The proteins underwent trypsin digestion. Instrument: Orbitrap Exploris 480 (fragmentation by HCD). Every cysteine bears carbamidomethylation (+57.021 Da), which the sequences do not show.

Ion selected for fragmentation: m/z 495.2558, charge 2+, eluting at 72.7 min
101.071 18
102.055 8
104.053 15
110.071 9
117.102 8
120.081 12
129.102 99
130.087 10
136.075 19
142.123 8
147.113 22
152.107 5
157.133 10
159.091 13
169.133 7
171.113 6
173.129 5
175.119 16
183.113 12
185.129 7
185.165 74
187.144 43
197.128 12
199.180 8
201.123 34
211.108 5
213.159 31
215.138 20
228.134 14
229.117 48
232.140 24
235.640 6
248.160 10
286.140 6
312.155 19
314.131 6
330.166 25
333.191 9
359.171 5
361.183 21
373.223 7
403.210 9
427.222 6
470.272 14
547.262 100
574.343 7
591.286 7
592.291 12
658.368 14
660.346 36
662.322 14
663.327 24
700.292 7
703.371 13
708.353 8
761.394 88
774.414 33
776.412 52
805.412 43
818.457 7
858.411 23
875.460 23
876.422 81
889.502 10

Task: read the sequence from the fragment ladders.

The 2+ precursor at m/z 495.2558 corresponds to a neutral mass of 988.497 Da.

y series, C-terminal residue first, counted from water plus a proton (19.018):
y1 175.119: +156.101 = R
y2 232.140: +57.021 = G
y3 361.183: +129.043 = E
y4 547.262: +186.079 = W
y5 660.346: +113.084 = L/I
y6 761.394: +101.048 = T
y7 876.422: +115.028 = D
Whole peptide (MH+) minus the last y ion: 113.08 = L/I

Take a proton (1.007) as the start and read the b series from the N-terminus:
b2 229.117: +228.110 = a gap (could be D + L/I, or E + V, or M + P, in either order)
b3 330.166: +101.049 = T

The peptide IDTLWEGR is the match, with a theoretical mass of 988.498 Da. These steps cannot tell L from I.

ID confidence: very strong, 99%
Peak labels:
* 102.055 = Imm-E
* 159.091 = Imm-W
* 175.119 = y(1)
* 201.123 = a(2)
* 211.108 = b(2)-H2O
* 229.117 = b(2)
* 232.140 = y(2)
* 312.155 = b(3)-H2O
* 330.166 = b(3)
* 361.183 = y(3)
* 547.262 = y(4)
* 660.346 = y(5)
* 761.394 = y(6)
* 858.411 = y(7)-H2O
* 876.422 = y(7)